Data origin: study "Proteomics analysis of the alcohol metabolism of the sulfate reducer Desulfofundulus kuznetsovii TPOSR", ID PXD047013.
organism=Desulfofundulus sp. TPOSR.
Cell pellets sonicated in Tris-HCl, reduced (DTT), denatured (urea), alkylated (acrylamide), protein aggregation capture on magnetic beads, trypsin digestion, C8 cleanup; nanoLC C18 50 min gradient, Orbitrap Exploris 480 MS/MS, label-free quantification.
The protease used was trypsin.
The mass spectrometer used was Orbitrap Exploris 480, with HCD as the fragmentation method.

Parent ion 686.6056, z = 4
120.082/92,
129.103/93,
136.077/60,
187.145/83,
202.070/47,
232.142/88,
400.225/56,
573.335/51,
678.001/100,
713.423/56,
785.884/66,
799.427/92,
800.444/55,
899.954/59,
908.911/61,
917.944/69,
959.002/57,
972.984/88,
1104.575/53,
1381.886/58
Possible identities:
1) TLKEAGLPVTYISEVTGFPEILDGR with a calcium ion in place of two protons (+37.947 Da); the site is not settled (40%)
2) something else (60%)
Fragment matches:
ion	m/z
imm. F	120.082
imm. Y	136.077
a2	187.145
y2	232.142
y7 2+	400.225
y5	573.335
b7	713.423
y14 2+	785.884
y7	799.427
y16-H2O 2+	908.911
y16 2+	917.944
b18 2+	972.984
y10	1104.575